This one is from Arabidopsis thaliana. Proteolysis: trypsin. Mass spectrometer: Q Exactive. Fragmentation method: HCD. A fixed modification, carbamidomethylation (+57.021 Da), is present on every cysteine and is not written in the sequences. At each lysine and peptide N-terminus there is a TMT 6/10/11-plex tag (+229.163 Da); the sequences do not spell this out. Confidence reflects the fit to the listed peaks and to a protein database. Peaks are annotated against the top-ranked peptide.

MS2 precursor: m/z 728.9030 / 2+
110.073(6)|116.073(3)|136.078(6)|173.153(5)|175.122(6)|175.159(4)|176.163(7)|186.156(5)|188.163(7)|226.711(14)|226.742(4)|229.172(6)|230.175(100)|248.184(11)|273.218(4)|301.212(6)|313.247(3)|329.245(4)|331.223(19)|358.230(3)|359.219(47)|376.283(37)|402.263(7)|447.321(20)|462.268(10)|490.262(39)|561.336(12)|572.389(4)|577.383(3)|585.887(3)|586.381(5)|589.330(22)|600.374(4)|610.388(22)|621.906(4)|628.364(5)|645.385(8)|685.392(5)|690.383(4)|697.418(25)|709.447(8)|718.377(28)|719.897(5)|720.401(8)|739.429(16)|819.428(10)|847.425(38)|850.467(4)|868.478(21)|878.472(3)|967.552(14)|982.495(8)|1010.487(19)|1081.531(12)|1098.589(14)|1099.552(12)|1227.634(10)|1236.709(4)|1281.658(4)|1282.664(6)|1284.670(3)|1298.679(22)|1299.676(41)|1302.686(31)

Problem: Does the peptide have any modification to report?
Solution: No, nothing to report.

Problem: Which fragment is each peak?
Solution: 376.283 y1 | 447.321 y2 | 610.388 y3 | 739.429 y4 | 868.478 y5 | 967.552 y6 | 1098.589 y7 | 359.219 b1 | 490.262 b2 | 589.330 b3 | 718.377 b4 | 847.425 b5 | 1010.487 b6 | 1081.531 b7 | 850.467 y5-H2O | 331.223 a1 | 462.268 a2 | 561.336 a3 | 690.383 a4 | 819.428 a5 | 982.495 a6 | 719.897 prec-H2O²⁺ | 136.078 Y immonium | 230.175 tag ion | 720.401 prec-H2O²⁺ iso1

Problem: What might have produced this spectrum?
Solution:
1. EMVEEYAK | 0.99